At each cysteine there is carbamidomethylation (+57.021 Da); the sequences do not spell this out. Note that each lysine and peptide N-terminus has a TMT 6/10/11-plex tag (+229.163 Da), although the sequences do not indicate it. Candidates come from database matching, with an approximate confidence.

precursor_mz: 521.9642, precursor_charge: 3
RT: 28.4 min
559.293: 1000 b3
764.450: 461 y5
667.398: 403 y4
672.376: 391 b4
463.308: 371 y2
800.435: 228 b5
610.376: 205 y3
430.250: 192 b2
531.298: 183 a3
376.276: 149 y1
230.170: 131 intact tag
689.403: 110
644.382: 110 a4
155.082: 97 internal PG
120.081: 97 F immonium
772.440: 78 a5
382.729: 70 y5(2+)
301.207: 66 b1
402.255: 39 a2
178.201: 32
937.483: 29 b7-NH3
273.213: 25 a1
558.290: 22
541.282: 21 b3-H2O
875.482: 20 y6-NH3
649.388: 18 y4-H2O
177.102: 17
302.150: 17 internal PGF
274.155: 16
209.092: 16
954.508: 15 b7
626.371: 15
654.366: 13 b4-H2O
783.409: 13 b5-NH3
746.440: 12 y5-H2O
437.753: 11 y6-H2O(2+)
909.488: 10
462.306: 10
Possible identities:
  AEELQPGFSK | almost certain
Calculated monoisotopic mass: 1562.8710 Da
Share of listed intensity explained: 95%
From protein: Regulator of microtubule dynamics protein 3 (Rmdn3, Q3UJU9)
Protein positions: 410-419
Organism: Mus musculus
Precursor neutral mass: 1562.871 Da
Order not shown by the fragments: none

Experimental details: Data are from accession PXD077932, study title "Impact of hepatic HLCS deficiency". The sample was prepared from Mus musculus. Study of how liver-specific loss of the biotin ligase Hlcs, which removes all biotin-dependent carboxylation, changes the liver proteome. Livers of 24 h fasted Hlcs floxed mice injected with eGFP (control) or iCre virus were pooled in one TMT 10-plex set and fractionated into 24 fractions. Sample details: run type: fraction series; material: liver; genotype: Hlcs floxed; time: 24 h fasted; tmt mix: eGFP-injected control and iCre-injected Hlcs liver knockout; fraction: 1. The peptides come from proteins digested with trypsin. Acquired on Orbitrap Fusion Lumos with HCD.